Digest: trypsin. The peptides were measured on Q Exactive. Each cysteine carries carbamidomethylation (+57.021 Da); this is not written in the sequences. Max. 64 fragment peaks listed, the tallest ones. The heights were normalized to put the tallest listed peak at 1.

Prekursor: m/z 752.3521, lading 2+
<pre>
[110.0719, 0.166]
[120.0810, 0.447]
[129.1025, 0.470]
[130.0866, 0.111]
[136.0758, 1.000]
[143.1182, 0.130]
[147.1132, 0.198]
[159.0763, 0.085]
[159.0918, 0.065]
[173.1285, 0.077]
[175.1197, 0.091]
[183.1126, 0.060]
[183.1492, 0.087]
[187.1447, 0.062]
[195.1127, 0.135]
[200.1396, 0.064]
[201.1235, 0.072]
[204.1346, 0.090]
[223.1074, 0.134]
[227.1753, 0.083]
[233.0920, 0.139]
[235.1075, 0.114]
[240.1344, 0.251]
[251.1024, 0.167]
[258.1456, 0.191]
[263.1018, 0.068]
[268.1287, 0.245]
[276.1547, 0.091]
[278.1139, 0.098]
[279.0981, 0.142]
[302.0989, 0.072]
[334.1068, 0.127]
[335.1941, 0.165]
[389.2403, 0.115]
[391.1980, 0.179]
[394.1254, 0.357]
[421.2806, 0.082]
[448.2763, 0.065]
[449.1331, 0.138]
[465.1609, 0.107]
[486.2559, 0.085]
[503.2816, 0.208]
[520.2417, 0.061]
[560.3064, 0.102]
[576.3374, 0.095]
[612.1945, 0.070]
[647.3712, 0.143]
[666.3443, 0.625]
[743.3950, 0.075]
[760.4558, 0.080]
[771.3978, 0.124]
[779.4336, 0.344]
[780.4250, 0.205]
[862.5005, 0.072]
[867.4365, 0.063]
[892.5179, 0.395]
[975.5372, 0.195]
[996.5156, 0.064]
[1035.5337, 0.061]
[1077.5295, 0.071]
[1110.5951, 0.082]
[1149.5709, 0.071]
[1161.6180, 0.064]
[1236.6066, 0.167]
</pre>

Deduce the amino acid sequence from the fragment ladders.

Given a precursor m/z of 752.3521 and a charge of 2+, the neutral mass equals 1502.690 Da.

The y series is read from the C-terminus and starts from water plus a proton (19.018):
y1 147.1132: +128.0954 = K
y2 276.1547: +129.0415 = E
y3 389.2403: +113.0856 = L/I
y4 503.2816: +114.0413 = N
y5 666.3443: +163.0627 = Y
y6 779.4336: +113.0893 = L/I
y7 892.5179: +113.0843 = L/I
y9 1110.5951: +218.0772 = a gap consistent with A + M(+15.99), or M + S
From the final y ion to the whole peptide (MH+): 393.10 = a gap, not read here

b-ion series, N-terminus onward, starting at 1.007 (a proton):
b2 279.0981: +278.0908 = a gap consistent with D + Y, or F + M, or M + M(+15.99)
b3 394.1254: +115.0273 = D
b4 465.1609: +71.0355 = A
b5 612.1945: +147.0336 = M(+15.99)

Partial sequence: [gap 278.0908]DAM(ox)LLYNLEK. Leu and Ile weigh the same, so both are written L.

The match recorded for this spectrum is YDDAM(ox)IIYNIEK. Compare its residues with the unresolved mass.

YD accounts for the 278.0908 gap (calc. 278.090).
The peptide's calculated mass is 1502.696 Da.

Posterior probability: 0.99
Assignments: y1-H2O at 129.1025, y1-NH3 at 130.0866, imm(Y) at 136.0758, y1 at 147.1132, int. II at 227.1753, a2 at 251.1024, y2-H2O at 258.1456, y2 at 276.1547, int. YN at 278.1139, b2 at 279.0981, int. DDA at 302.0989, int. DAM(ox) at 334.1068, y3 at 389.2403, int. IYN at 391.1980, b3 at 394.1254, int. DDAM(ox) at 449.1331, b4 at 465.1609, y4-NH3 at 486.2559, y4 at 503.2816, int. YNIE at 520.2417, b5 at 612.1945, y5 at 666.3443, y6 at 779.4336, y7 at 892.5179, y9 at 1110.5951, y10-CH4SO at 1161.6180